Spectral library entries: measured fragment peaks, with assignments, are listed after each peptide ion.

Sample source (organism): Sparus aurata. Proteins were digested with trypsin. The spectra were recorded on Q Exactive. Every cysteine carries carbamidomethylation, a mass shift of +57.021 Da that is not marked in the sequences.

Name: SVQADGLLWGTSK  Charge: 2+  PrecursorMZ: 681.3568
101.071 = 49 = Q immonium; 102.055 = 3; 110.071 = 4; 114.091 = 5; 120.081 = 6; 129.102 = 12 = y1-H2O
130.086 = 5 = y1-NH3; 136.075 = 5; 144.080 = 11; 147.112 = 11 = y1; 154.097 = 3; 155.081 = 6
159.091 = 4 = W immonium; 159.112 = 100 = a2; 171.091 = 5; 172.107 = 8 = internal QA-CO; 175.118 = 4; 182.092 = 4
183.076 = 6; 187.107 = 34 = b2; 200.102 = 9 = internal QA; 204.133 = 3; 216.133 = 3 = y2-H2O; 228.133 = 6 = internal VQ
234.144 = 13 = y2; 256.128 = 4; 286.138 = 4 = internal DGL; 297.118 = 4; 297.154 = 4 = b3-H2O; 298.102 = 5
315.128 = 7 = internal QAD; 315.165 = 21 = b3; 327.164 = 3; 335.191 = 8 = y3; 355.123 = 15; 357.173 = 3 = internal ADGL
374.202 = 7 = y4-H2O; 386.202 = 4 = b4; 392.212 = 34 = y4; 439.866 = 4; 440.211 = 8; 468.206 = 11
530.773 = 4; 560.281 = 5 = y5-H2O; 570.292 = 3; 578.290 = 42 = y5; 579.297 = 47 = y11-H2O^2; 581.289 = 5
582.340 = 7; 606.316 = 3; 648.287 = 7; 691.374 = 28 = y6; 721.343 = 4; 804.458 = 4 = y7
849.403 = 4; 861.479 = 22 = y8; 962.484 = 3; 976.505 = 24 = y9; 1029.532 = 3 = y10-H2O; 1047.542 = 32 = y10
1060.536 = 5; 1158.577 = 10 = y11-NH3; 1175.600 = 10 = y11; 1217.611 = 3
Confidence in the match: 99%

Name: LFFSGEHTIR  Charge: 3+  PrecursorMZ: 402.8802
84.045 = 4 = E-H2O immonium; 84.081 = 12; 86.097 = 100 = L/I immonium; 102.055 = 3 = E immonium; 110.071 = 26 = H immonium; 119.049 = 2
120.081 = 49 = F immonium; 129.102 = 10; 130.065 = 3; 130.086 = 7; 132.080 = 3; 136.075 = 37
141.102 = 4; 143.117 = 4; 147.043 = 4; 147.112 = 10; 159.091 = 7; 170.059 = 6
171.112 = 3; 175.118 = 11 = y1; 181.097 = 5; 183.149 = 9; 185.080 = 2; 199.180 = 10
207.112 = 3; 211.143 = 5; 213.123 = 2; 223.154 = 5; 226.154 = 3; 227.175 = 4
233.164 = 9 = a2; 244.165 = 17; 251.149 = 7; 263.658 = 3 = y4^2; 267.148 = 4; 272.175 = 2
276.180 = 3; 288.202 = 4 = y2; 292.128 = 8; 323.206 = 2; 341.217 = 44; 356.689 = 3 = y6^2
362.181 = 4; 364.233 = 3; 379.207 = 2; 389.249 = 3 = y3; 391.199 = 2 = y7-H2O^2; 400.205 = 7 = y7^2
405.211 = 2; 407.202 = 3; 464.260 = 3; 473.739 = 3 = y8^2; 475.265 = 2; 505.250 = 5
514.275 = 4; 526.308 = 4 = y4; 542.271 = 9; 551.353 = 5; 577.343 = 11; 594.261 = 2
655.352 = 3 = y5; 690.426 = 2; 712.370 = 6 = y6; 799.402 = 9 = y7
Confidence in the match: 99%